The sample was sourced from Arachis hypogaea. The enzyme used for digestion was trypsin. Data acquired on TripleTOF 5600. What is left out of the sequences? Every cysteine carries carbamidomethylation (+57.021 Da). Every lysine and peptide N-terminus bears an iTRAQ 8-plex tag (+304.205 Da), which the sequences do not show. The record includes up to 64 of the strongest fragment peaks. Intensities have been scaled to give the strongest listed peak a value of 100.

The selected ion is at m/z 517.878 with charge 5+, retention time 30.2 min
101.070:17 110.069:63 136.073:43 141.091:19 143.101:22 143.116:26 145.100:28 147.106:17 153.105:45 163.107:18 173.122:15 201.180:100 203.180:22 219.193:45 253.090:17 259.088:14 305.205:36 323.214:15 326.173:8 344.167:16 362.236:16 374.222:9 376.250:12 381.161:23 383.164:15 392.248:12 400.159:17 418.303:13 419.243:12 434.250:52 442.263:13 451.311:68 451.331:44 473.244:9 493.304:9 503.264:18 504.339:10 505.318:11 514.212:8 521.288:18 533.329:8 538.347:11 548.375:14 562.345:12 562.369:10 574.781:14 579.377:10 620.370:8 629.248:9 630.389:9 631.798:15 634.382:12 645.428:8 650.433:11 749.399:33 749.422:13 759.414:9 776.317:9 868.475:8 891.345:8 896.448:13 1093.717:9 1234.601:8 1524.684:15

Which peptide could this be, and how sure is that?
  ESIDFHDNFDQIGLAQK, 99%

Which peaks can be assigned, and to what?
Imm-Q 101.07
Imm-H 110.07
internal DFH 400.16
b1 434.25
y1 451.31
b2 521.29
y2-NH3 562.35
b7^2 574.78
y2 579.38
b8^2 631.80
b3 634.38
b4 749.40
b10 1524.68